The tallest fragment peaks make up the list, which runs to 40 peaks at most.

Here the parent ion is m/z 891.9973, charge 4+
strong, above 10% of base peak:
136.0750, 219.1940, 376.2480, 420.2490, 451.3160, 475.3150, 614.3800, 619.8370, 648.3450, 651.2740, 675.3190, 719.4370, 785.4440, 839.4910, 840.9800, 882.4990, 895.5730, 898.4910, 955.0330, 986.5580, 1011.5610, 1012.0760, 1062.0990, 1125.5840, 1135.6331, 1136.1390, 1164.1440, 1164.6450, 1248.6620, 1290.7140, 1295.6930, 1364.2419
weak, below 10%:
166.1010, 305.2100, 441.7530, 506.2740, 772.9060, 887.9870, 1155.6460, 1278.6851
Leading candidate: [iTRAQ8plex]-AVPFYENLGFTLIDK[iTRAQ8plex]FDFPQYK[iTRAQ8plex] [0.99]
Elemental formula: C151[13C]21H254N35[15N]3O43
Calculated mass: 3563.9473 Da
Precursor error: +3.6 ppm
Intensity explained: 69%
Bond coverage: 16 of 21
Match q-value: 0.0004
Source protein: VOC domain-containing protein (PTTT1_LOCUS13216, A0A8J9X0U3)
Interpreted peaks:
| m/z | ion |
|---|---|
| 136.08 | immonium Y |
| 305.21 | intact tag |
| 376.25 | b1 |
| 420.25 | y4 2+ |
| 451.32 | y1 |
| 475.32 | b2 |
| 614.38 | y2 |
| 651.27 | internal PFYEN |
| 719.44 | b4 |
| 839.49 | y4 |
| 840.98 | y8 2+ |
| 882.50 | b5 |
| 898.49 | y9 2+ |
| 955.03 | y10 2+ |
| 986.56 | y5 |
| 1062.10 | y12 2+ |
| 1125.58 | b7 |
| 1135.63 | y13 2+ |
| 1136.14 | y13 2+ isotope |
| 1164.14 | y14 2+ |
| 1164.65 | y14 2+ isotope |
| 1248.66 | y7 |
| 1295.69 | b9 |

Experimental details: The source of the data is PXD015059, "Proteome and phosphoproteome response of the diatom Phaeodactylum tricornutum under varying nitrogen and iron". The sample was sourced from Phaeodactylum tricornutum. Recorded for this sample: material: cells. The proteins were cleaved with trypsin. Measurements were performed with LTQ Orbitrap Velos as the instrument.